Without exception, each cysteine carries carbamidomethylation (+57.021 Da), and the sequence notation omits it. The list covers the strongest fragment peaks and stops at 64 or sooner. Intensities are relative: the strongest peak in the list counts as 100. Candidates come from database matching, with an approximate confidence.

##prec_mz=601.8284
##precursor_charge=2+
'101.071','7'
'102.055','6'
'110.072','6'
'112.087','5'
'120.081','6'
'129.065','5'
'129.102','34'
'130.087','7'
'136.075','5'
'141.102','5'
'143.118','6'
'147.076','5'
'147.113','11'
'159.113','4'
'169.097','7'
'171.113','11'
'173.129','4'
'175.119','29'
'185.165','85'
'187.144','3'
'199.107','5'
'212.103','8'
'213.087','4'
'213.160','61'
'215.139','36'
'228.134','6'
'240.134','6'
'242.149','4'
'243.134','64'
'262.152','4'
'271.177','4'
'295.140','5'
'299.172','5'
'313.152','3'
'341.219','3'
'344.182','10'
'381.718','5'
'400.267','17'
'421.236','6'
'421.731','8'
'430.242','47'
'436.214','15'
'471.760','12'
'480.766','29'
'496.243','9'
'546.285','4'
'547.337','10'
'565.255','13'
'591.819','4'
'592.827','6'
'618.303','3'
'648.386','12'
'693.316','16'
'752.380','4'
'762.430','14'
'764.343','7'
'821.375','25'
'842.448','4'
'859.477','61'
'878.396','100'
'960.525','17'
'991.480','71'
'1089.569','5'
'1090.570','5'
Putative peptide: LETPNTFPKR
Chance of being right: 99%
Error: -2.7 ppm
Intensity explained: 42%
Source protein: Nucleolar and coiled-body phosphoprotein 1 (Nolc1, E9Q5C9)
Taxon: Mus musculus
Precursor neutral mass: 1201.642 Da
Residues the ladder does not order: P8-K9
Fragment ions:
* 175.119 = y1+
* 400.267 = y3+
* 547.337 = y4+
* 648.386 = y5+
* 762.430 = y6+
* 381.718 = y6++
* 859.477 = y7+
* 430.242 = y7++
* 960.525 = y8+
* 480.766 = y8++
* 1089.569 = y9+
* 243.134 = b2+
* 344.182 = b3+
* 842.448 = y7-NH3+
* 421.236 = y7-H2O++
* 421.731 = y7-NH3++
* 471.760 = y8-H2O++
* 215.139 = a2+
* 592.827 = prec-H2O++
* 295.140 = TPN-H2O internal
* 313.152 = TPN internal
* 102.055 = immonium E
* 112.087 = immonium R-NH3
* 120.081 = immonium F
* 1090.570 = y9+ iso1

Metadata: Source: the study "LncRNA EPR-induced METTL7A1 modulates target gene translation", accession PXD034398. The origin of the sample is Mus musculus. The study examines how the lncRNA EPR induces Mettl7a1 in mouse mammary gland cells and what METTL7A1 does in the cytoplasm. Mass spectrometry identified proteins co-purifying with FLAG-tagged METTL7A1 in NMuMG cells compared with mock cells, pointing to translation initiation factors and RNA-binding proteins. Digestion enzyme: trypsin. Measurements were performed with Q Exactive as the instrument.